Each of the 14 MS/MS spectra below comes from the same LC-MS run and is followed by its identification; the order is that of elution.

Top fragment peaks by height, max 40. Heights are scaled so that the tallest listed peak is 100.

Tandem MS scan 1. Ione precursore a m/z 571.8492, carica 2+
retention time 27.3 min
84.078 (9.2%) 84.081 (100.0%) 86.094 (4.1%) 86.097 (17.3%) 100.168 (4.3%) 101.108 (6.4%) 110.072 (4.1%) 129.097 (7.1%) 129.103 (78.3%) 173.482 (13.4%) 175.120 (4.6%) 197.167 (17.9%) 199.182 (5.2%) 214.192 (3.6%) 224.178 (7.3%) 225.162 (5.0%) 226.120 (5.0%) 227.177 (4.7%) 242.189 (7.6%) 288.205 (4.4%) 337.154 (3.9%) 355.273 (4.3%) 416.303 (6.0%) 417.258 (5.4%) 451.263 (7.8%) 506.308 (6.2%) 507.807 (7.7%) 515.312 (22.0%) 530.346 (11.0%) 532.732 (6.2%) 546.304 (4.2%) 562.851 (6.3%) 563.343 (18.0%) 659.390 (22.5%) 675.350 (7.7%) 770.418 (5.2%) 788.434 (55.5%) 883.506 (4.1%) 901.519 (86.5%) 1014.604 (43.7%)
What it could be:
- KLIEENKRL - 99%
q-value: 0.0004; Stretches of unproven order: none
Explained peaks: 84.081: immonium K-NH3, 86.097: immonium L/I, 101.108: a1, 199.182: int(LI-CO), 214.192: a2, 224.178: b2-H2O, 225.162: b2-NH3, 227.177: int(LI), 242.189: b2, 288.205: y2, 355.273: b3, 416.303: y3, 451.263: y7²⁺, 506.308: b8²⁺, 507.807: y8²⁺, 530.346: y4, 562.851: precursor-H2O²⁺, 563.343: precursor-NH3²⁺, 659.390: y5, 770.418: y6-H2O, 788.434: y6, 883.506: y7-H2O, 901.519: y7, 1014.604: y8

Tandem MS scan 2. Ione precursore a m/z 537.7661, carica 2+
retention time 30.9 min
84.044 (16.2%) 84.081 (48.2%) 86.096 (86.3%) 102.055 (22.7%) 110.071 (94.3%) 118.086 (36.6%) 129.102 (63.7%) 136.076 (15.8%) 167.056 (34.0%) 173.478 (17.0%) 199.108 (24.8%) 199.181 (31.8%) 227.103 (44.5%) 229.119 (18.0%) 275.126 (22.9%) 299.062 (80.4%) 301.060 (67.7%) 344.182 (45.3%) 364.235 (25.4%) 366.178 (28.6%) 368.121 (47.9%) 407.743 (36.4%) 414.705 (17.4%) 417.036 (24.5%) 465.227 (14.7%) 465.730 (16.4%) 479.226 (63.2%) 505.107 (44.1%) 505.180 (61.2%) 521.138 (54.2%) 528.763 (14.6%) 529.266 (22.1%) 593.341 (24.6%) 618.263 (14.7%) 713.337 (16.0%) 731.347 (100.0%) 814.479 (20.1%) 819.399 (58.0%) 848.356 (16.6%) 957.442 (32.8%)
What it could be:
- LLHHDDPEV - 99%
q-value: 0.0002; Stretches of unproven order: H4-D6
Explained peaks: 84.044: immonium E-H2O, 86.096: immonium L/I, 102.055: immonium E, 110.071: immonium H, 118.086: y1, 199.108: int(PE-CO), 199.181: a2, 227.103: int(PE), 229.119: y2-H2O, 275.126: int(HH), 344.182: y3, 364.235: b3, 366.178: b6²⁺, 368.121: int(HDD), 414.705: b7²⁺, 479.226: b8²⁺, 505.180: int(HHDD), 528.763: precursor-H2O²⁺, 713.337: b6-H2O, 731.347: b6, 848.356: y7, 957.442: b8

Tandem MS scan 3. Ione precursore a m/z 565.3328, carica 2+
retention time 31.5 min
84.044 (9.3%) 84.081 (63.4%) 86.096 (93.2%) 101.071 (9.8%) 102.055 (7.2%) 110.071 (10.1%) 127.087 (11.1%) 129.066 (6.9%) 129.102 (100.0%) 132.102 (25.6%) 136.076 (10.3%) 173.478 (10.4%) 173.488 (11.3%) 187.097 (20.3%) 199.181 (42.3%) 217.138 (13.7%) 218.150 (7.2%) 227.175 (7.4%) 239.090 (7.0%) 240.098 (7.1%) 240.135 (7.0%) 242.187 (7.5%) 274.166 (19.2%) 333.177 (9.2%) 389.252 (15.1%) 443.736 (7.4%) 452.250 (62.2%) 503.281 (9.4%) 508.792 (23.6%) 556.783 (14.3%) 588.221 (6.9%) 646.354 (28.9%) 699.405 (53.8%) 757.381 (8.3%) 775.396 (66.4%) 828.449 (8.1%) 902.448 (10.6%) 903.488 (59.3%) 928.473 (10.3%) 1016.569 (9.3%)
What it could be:
- LLKEQERTL - 99%
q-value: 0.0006; Stretches of unproven order: Q5-E6, R7-T8
Explained peaks: 84.044: immonium E-H2O, 84.081: immonium K-NH3, 86.096: immonium L/I, 101.071: immonium Q, 102.055: immonium E, 132.102: y1, 199.181: a2, 227.175: b2, 242.187: int(LK), 389.252: y3, 443.736: y7-NH3²⁺, 452.250: y7²⁺, 508.792: y8²⁺, 646.354: y5, 757.381: y6-H2O, 775.396: y6, 903.488: y7, 1016.569: y8

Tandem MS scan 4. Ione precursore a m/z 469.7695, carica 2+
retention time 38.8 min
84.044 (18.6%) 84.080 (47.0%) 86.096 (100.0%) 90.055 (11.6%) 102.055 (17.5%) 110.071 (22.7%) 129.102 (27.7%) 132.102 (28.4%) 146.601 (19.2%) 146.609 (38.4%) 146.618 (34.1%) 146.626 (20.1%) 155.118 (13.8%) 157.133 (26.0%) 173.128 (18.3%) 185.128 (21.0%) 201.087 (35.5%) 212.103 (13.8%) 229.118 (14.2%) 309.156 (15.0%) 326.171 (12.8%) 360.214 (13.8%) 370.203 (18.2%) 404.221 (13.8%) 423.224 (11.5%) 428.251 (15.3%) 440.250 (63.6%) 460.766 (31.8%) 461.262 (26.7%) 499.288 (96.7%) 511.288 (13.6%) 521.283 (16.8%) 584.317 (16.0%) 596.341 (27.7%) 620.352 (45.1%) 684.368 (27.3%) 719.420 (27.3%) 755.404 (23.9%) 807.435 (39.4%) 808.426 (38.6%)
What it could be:
- KVAEAPPNL - 99%
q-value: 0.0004; Stretches of unproven order: K1-E4, P7-N8
Explained peaks: 84.044: immonium E-H2O, 84.080: immonium K-NH3, 86.096: immonium L/I, 102.055: immonium E, 132.102: y1, 201.087: int(AE), 212.103: int(PN), 229.118: y2-NH3, 309.156: int(PPN), 326.171: y3-NH3, 404.221: b8²⁺, 423.224: y4-NH3, 428.251: b4, 440.250: y4, 460.766: precursor-H2O²⁺, 499.288: b5, 511.288: y5, 596.341: b6, 807.435: b8

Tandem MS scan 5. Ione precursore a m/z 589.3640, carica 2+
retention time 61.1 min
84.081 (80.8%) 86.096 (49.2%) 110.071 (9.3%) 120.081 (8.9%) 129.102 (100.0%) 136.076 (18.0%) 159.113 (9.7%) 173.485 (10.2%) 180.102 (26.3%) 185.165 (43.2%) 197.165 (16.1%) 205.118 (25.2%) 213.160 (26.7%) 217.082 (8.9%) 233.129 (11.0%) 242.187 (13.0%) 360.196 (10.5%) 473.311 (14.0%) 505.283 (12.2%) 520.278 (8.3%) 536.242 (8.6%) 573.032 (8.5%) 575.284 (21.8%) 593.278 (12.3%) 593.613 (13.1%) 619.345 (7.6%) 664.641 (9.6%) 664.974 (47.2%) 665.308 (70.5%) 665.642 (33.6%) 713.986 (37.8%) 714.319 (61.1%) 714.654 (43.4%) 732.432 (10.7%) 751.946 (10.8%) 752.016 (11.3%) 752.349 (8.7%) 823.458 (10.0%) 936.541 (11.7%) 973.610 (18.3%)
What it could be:
- KLIYKDLVSV - 90%
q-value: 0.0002; Stretches of unproven order: K1-L2, Y4-V8, S9-V10
Explained peaks: 84.081: immonium K-NH3, 86.096: immonium L/I, 136.076: immonium Y, 205.118: y2, 242.187: b2, 823.458: y7, 936.541: y8, 973.610: b8

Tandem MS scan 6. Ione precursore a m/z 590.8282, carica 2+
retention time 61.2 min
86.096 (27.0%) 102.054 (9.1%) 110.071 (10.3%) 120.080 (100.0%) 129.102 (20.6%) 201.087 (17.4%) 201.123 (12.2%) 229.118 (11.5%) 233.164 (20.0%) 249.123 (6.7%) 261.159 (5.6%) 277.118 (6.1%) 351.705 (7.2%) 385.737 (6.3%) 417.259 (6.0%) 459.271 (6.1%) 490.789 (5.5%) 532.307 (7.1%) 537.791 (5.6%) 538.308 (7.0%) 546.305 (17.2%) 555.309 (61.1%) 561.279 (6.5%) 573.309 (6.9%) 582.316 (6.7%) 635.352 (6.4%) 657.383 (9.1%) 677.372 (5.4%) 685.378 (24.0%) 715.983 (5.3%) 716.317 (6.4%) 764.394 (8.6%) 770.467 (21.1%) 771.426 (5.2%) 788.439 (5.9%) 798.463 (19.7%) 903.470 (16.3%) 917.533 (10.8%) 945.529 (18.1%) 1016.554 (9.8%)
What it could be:
- FLRERLFEA - 98%
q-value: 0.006; Stretches of unproven order: F1-L2, L6-A9
Explained peaks: 86.096: immonium L/I, 102.054: immonium E, 120.080: immonium F, 201.087: y2-H2O, 233.164: a2, 249.123: int(FE-CO), 261.159: b2, 277.118: int(FE), 351.705: b5²⁺, 417.259: b3, 537.791: b8-NH3²⁺, 546.305: b4, 582.316: precursor-NH3²⁺, 635.352: y5, 685.378: b5-NH3, 764.394: y6, 798.463: b6-NH3, 903.470: y7-NH3, 945.529: b7-NH3, 1016.554: y8-NH3

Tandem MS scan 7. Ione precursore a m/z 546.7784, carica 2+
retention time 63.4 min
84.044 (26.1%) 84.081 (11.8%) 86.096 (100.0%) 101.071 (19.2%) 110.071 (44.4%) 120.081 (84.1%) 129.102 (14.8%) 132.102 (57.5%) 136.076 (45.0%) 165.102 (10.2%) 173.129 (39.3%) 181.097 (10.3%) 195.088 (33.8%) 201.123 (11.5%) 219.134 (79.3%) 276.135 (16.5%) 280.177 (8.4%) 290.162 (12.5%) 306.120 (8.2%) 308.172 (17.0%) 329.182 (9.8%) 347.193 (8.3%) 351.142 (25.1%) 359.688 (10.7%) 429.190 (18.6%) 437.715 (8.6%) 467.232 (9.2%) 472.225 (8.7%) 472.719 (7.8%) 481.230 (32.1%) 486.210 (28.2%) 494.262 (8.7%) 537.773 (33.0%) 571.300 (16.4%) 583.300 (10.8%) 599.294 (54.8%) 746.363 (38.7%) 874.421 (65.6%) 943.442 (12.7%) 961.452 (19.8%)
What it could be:
- YQHGIFQSI - 99%
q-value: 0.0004; Stretches of unproven order: Y1-H3
Explained peaks: 84.044: immonium Q-NH3, 86.096: immonium L/I, 101.071: immonium Q, 110.071: immonium H, 120.081: immonium F, 132.102: y1, 136.076: immonium Y, 195.088: int(HG), 201.123: y2-H2O, 219.134: y2, 276.135: int(FQ), 308.172: int(HGI), 329.182: y3-H2O, 347.193: y3, 429.190: b3, 437.715: b7²⁺, 472.225: b8-H2O²⁺, 472.719: b8-NH3²⁺, 481.230: b8²⁺, 486.210: b4, 494.262: y4, 537.773: precursor-H2O²⁺, 571.300: a5, 599.294: b5, 746.363: b6, 874.421: b7, 943.442: b8-H2O, 961.452: b8

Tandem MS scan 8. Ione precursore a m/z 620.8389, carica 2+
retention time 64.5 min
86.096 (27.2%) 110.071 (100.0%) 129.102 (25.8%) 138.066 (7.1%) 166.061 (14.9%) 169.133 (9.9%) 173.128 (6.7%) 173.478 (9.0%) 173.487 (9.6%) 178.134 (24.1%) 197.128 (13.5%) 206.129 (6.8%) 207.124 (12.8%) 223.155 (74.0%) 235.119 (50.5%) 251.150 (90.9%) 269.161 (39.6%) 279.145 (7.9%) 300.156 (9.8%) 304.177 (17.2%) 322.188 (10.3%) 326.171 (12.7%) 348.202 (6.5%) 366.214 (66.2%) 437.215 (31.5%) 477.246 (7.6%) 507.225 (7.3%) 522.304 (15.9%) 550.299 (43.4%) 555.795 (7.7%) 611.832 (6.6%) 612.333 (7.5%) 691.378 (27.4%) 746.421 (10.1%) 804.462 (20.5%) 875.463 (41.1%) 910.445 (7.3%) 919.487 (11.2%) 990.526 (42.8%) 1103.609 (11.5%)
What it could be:
- HLADLPVEPHL - 99%
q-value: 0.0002; Stretches of unproven order: P6-V7, H10-L11
Explained peaks: 86.096: immonium L/I, 110.071: immonium H, 169.133: int(PV-CO), 197.128: int(PV), 207.124: int(PH-CO), 223.155: a2, 235.119: int(PH), 251.150: b2, 269.161: y2, 300.156: int(LAD), 304.177: b3-H2O, 322.188: b3, 326.171: int(DLP), 348.202: y3-H2O, 366.214: y3, 437.215: b4, 477.246: y4-H2O, 522.304: a5, 550.299: b5, 611.832: precursor-H2O²⁺, 612.333: precursor-H2O²⁺ M+1, 691.378: y6, 746.421: b7, 804.462: y7, 875.463: b8, 919.487: y8, 990.526: y9, 1103.609: y10

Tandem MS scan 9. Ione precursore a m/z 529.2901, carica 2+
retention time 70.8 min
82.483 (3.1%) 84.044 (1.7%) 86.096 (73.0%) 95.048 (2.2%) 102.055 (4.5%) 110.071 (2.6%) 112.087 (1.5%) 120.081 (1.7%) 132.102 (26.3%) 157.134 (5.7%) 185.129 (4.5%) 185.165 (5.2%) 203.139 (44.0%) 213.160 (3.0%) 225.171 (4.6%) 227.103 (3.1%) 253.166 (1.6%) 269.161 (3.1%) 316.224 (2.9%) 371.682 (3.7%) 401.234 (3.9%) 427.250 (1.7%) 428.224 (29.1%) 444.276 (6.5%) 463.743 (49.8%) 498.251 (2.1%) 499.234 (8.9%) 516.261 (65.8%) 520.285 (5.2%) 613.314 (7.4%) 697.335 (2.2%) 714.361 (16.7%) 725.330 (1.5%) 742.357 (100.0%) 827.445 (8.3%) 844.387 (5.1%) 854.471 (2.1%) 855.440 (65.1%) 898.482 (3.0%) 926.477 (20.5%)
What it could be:
- RIMDPEIAL - 99%
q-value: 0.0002; Stretches of unproven order: R1-M3
Explained peaks: 84.044: immonium E-H2O, 86.096: immonium L/I, 102.055: immonium E, 112.087: immonium R-NH3, 132.102: y1, 185.129: y2-H2O, 203.139: y2, 227.103: int(PE), 253.166: b2-NH3, 316.224: y3, 371.682: b6²⁺, 401.234: b3, 428.224: b7²⁺, 463.743: b8²⁺, 498.251: b4-H2O, 499.234: b4-NH3, 516.261: b4, 520.285: precursor-H2O²⁺, 613.314: b5, 714.361: a6, 725.330: b6-NH3, 742.357: b6, 827.445: a7, 855.440: b7, 898.482: a8, 926.477: b8

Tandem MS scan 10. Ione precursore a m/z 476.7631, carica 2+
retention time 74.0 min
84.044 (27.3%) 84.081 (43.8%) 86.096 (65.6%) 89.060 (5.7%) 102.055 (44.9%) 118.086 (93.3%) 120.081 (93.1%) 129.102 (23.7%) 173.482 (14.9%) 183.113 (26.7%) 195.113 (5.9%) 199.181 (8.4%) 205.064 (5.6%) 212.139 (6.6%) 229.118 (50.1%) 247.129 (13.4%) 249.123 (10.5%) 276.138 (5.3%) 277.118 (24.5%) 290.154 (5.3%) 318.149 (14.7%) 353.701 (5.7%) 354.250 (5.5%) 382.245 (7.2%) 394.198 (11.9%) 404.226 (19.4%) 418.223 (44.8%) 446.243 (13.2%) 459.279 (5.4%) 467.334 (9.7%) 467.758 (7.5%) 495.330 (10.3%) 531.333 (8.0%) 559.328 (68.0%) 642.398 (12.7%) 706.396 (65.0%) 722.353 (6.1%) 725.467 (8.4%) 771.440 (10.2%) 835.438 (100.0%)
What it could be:
- KM[Oxidation]GLIFEV - 99%
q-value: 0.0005; Stretches of unproven order: K1-M2, G3-L4
Explained peaks: 84.044: immonium E-H2O, 84.081: immonium K-NH3, 86.096: immonium L/I, 102.055: immonium E, 118.086: y1, 120.081: immonium F, 205.064: int(M[Oxidation]G), 212.139: b2-CH4SO, 229.118: y2-H2O, 247.129: y2, 249.123: int(FE-CO), 276.138: b2, 277.118: int(FE), 318.149: int(M[Oxidation]GL), 353.701: b6²⁺, 382.245: b4-CH4SO, 394.198: y3, 418.223: b7²⁺, 446.243: b4, 467.758: precursor-H2O²⁺, 495.330: b5-CH4SO, 531.333: a5, 559.328: b5, 642.398: b6-CH4SO, 706.396: b6, 771.440: b7-CH4SO, 835.438: b7

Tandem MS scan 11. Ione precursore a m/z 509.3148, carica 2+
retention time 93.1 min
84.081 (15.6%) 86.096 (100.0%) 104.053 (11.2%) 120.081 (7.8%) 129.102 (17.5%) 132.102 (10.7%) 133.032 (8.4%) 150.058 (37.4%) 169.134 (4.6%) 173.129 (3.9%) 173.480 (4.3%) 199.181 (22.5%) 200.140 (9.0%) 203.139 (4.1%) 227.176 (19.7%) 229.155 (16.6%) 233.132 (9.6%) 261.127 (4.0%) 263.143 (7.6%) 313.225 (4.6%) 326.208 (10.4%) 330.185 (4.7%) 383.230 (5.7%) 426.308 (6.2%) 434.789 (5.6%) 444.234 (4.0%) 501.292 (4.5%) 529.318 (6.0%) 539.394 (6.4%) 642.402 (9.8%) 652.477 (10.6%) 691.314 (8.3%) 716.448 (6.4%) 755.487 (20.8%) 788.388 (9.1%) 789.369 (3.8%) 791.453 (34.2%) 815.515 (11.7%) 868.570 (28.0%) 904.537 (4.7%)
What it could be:
- LLAKIICLM - 99%
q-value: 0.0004; Stretches of unproven order: A3-K4
Explained peaks: 84.081: immonium K-NH3, 86.096: immonium L/I, 104.053: immonium M, 150.058: y1, 199.181: a2, 200.140: int(AK), 227.176: b2, 263.143: y2, 313.225: int(LAK), 330.185: int(IIC), 426.308: b4, 434.789: b8²⁺, 539.394: b5, 652.477: b6, 755.487: b7, 791.453: y7, 868.570: b8, 904.537: y8

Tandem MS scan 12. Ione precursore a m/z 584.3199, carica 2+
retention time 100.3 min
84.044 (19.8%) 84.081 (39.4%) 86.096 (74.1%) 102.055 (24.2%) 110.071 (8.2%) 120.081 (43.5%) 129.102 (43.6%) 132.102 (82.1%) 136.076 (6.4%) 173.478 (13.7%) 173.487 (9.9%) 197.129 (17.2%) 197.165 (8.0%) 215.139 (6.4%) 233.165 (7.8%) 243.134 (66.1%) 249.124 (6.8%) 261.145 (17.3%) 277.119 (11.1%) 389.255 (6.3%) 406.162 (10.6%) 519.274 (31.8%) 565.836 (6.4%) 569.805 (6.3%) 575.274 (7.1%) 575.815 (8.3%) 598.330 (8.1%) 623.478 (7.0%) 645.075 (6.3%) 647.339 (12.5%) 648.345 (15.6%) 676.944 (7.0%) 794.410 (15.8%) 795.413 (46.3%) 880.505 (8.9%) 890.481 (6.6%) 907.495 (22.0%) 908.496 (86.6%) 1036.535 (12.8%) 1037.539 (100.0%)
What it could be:
- KLFEEFLEL - 99%
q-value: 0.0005; Stretches of unproven order: K1-F3
Explained peaks: 84.044: immonium E-H2O, 84.081: immonium K-NH3, 86.096: immonium L/I, 102.055: immonium E, 120.081: immonium F, 132.102: y1, 243.134: y2-H2O, 261.145: y2, 389.255: b3, 406.162: int(FEE), 647.339: b5, 794.410: b6, 907.495: b7, 1036.535: b8

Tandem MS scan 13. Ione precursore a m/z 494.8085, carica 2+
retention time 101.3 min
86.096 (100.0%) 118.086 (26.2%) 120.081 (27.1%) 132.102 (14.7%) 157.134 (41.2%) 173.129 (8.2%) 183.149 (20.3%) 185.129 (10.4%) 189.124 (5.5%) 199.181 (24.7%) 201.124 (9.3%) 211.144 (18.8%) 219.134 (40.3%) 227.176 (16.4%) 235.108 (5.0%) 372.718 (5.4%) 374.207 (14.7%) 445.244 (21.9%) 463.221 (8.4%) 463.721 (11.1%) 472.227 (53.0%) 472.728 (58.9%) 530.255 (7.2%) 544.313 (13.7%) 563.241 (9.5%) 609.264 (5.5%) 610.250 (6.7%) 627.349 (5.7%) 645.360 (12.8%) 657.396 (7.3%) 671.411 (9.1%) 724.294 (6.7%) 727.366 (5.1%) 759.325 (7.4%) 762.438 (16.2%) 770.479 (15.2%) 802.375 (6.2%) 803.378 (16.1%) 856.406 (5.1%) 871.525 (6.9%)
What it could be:
- LLPIYAVTV - 99%
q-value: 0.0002; Stretches of unproven order: P3-A6
Explained peaks: 86.096: immonium L/I, 118.086: y1, 199.181: a2, 201.124: y2-H2O, 219.134: y2, 227.176: b2, 374.207: int(PIY), 445.244: int(PIYA), 544.313: int(PIYAV), 645.360: int(PIYAVT), 671.411: b6, 762.438: y7, 770.479: b7, 871.525: b8

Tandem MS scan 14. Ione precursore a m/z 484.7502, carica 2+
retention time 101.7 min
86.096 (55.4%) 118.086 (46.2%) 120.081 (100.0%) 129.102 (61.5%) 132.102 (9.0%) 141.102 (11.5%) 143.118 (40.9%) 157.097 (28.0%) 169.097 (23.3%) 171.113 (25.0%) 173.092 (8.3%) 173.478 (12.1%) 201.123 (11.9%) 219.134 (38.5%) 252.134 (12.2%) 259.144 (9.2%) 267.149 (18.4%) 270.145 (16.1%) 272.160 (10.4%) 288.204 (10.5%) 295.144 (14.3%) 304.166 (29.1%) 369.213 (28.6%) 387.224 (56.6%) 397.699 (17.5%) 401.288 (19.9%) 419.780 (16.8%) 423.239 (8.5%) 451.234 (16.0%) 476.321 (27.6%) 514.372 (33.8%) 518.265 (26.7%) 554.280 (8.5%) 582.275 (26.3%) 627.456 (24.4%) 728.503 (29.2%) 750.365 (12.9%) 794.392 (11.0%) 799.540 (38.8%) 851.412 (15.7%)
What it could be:
- GVFFMPATV - 99%
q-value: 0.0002; Stretches of unproven order: G1-V2, P6-A7
Explained peaks: 118.086: y1, 120.081: immonium F, 129.102: a2, 141.102: int(PA-CO), 157.097: b2, 169.097: int(PA), 173.092: int(AT), 201.123: y2-H2O, 219.134: y2, 252.134: int(PAT-H2O), 267.149: int(FF-CO), 270.145: int(PAT), 272.160: y3-H2O, 295.144: int(FF), 304.166: b3, 369.213: y4-H2O, 387.224: y4, 423.239: a4, 451.234: b4, 518.265: y5, 554.280: a5, 582.275: b5, 750.365: b7, 794.392: y7-H2O, 851.412: b8

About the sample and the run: Species: Homo sapiens. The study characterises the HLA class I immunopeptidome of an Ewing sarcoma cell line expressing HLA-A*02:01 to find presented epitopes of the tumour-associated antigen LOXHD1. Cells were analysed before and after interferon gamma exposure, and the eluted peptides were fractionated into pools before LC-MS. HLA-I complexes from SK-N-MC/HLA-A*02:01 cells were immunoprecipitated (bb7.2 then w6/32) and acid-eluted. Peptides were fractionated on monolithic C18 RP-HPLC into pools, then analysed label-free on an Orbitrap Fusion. The spectra come from peptides that were not subjected to protease digestion. Setup: Orbitrap Fusion, HCD.